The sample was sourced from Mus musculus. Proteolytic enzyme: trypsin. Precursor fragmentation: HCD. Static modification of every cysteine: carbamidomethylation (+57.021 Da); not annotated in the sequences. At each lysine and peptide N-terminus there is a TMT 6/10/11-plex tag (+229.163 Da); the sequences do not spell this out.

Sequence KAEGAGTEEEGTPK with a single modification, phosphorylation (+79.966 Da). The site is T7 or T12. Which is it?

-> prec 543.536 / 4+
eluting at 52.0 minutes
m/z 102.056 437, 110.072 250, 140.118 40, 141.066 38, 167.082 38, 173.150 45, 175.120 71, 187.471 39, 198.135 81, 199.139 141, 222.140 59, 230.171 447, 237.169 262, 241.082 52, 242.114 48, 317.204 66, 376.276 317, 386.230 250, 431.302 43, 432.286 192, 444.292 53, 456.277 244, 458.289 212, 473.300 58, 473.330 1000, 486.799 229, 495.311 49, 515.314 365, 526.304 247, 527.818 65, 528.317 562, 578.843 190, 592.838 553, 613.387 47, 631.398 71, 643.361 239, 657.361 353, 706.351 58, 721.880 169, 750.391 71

So it is T7: KAEGAGT[Phospho]EEEGTPK. Checked against y4+ at 631.398 and b9++ at 706.351: T7 fits, no fit for T12.

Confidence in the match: high, 99%
Ion assignments: 376.28: y1+ | 473.33: y2+ | 237.17: y2++ | 631.40: y4+ | 458.29: b5++ | 486.80: b6++ | 706.35: b9++ | 613.39: y4-H2O+ | 528.32: b7-H3PO4++ | 592.84: b8-H3PO4++ | 657.36: b9-H3PO4++ | 721.88: b10-H3PO4++ | 750.39: b11-H3PO4++ | 102.06: imm. E | 230.17: intact tag